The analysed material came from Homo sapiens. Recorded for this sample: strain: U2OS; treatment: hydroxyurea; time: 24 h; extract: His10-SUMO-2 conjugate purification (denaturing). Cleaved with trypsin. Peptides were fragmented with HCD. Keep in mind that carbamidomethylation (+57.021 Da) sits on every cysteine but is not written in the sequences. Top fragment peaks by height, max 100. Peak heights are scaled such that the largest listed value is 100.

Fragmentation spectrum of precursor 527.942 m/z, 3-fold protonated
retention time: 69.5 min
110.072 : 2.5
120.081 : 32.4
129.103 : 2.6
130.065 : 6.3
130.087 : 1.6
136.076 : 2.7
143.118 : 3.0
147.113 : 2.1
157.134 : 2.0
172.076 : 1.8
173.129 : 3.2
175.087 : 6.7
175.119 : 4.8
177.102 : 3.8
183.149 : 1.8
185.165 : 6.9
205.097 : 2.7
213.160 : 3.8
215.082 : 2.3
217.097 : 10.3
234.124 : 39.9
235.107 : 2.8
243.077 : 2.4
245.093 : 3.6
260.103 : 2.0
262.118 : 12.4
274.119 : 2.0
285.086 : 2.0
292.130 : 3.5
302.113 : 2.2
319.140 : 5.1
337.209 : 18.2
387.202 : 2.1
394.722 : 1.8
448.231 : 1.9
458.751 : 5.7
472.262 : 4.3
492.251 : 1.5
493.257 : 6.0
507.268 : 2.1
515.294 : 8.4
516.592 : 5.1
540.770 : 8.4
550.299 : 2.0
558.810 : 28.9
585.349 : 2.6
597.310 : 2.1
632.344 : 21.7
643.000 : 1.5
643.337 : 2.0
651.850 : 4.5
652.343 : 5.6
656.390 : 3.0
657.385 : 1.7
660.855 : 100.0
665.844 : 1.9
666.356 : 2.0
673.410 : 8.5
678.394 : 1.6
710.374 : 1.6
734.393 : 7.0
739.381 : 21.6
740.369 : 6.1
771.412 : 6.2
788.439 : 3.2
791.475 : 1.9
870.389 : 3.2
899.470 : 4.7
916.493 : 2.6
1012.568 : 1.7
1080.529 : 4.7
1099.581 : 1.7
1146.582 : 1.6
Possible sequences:
1. NFGFSLQDALSRAR (99%)
Modifications: none
Chemical formula: C69H108N22O21
Bonds covered: 9 of 13
Protein match: Mediator of DNA damage checkpoint protein 1 (MDC1, Q14676)
Location: 1978-1991
Neutral mass: 1580.804 Da
Order not fixed by the main ion series: A9-A13
Interpreted peaks:
660.855,y12(2+)
234.124,a2
120.081,F immonium
558.810,y10(2+)
632.344,y11(2+)
337.209,y6(2+)
262.118,b2
217.097,int. FS-18
673.410,y6
515.294,y9(2+)
734.393,y13(2+)
771.412,y7-17
458.751,y8(2+)
652.343,y12-17(2+)
319.140,b3
175.119,y1
899.470,y8-17
651.850,y12-18(2+)
472.262,y4-17
177.102,int. FG-28
245.093,b2-17
292.130,int. GFS
788.439,y7
656.390,y6-17
235.107,int. FS
205.097,int. FG
916.493,y8
585.349,y5-17
302.113,b3-17
274.119,int. GFS-18
550.299,y10-17(2+)
394.722,y7(2+)
1099.581,y10-17